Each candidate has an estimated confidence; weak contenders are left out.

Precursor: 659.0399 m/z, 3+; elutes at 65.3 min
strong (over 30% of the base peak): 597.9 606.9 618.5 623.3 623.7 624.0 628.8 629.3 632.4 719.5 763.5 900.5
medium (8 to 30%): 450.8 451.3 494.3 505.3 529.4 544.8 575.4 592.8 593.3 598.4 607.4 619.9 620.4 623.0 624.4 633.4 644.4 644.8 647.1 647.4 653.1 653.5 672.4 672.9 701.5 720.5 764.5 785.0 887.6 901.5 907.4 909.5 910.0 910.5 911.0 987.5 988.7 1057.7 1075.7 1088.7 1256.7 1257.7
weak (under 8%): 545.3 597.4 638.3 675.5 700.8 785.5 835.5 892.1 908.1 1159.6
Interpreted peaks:
y8²⁺: 450.8
y9²⁺: 494.3
b2: 505.3
b8-H2O²⁺: 529.4
y10²⁺: 544.8
y5: 575.4
b9-H2O²⁺: 597.9
b9²⁺: 606.9
b3: 618.5
y12²⁺: 628.8
y6: 632.4
y6 M+1: 633.4
precursor-H2O³⁺: 653.1
b10²⁺: 672.4
b11²⁺: 700.8
b4: 719.5
b4 M+1: 720.5
y7: 763.5
y7 M+1: 764.5
b14-H2O²⁺: 835.5
b6: 887.6
b15-H2O²⁺: 892.1
y8: 900.5
y8 M+1: 901.5
y9: 987.5
b8: 1075.7
y10: 1088.7
y11: 1159.6
y12: 1256.7
y12 M+1: 1257.7
Best candidate: [+304.2071]-TVLTPATSHMGSVTIR
P(correct): 99%
Mods: a TMTpro tag on the N-terminus
Calculated monoisotopic mass: 1974.0893 Da
Precursor error: +4.3 ppm
Explained intensity: 59%
Residues whose order the peaks leave open: T1-V2, S12-R16

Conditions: The origin of the sample is Macaca mulatta. Recorded for this sample: run type: fraction series; material: seminal fluid; mixed conditions: pre-THC, moderate THC, heavy THC and post-discontinuation samples plus pooled reference. The proteins were cleaved with trypsin. The data come from Orbitrap Fusion. The fragment scans are low resolution (about ±0.5 m/z).